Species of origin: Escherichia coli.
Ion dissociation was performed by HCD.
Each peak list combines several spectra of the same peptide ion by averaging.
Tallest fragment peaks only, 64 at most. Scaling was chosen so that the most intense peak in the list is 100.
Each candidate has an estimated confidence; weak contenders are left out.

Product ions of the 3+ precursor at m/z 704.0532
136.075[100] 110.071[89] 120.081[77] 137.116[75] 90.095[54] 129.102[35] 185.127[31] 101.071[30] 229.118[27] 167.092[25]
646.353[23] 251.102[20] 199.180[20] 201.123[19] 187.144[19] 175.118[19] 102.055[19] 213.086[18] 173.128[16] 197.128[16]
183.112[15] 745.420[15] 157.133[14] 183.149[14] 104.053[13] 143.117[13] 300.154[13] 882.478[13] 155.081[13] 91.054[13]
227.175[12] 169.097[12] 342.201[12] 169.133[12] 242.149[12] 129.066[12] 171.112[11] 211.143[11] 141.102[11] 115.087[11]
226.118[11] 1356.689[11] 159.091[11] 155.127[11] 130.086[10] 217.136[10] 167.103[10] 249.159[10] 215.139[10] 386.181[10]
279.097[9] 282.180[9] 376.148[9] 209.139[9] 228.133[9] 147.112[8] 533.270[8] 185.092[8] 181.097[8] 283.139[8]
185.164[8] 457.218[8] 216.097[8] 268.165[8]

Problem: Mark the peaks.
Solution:
101.071: Imm-Q
110.071: Imm-H
136.075: Imm-Y
185.127: y1
199.180: a2
227.175: b2
242.149: y2
342.201: b3
376.148: PDY internal
533.270: y4
646.353: y5
745.420: y6
882.478: y7
1356.689: y11

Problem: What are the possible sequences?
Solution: ILDYIK[+8.0142]PDYVHVLYQGR[+10.0083], 99%

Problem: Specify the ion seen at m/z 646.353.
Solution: The ion y5 accounts for m/z 646.353: the last 5 residues (LYQGR), charge 1+.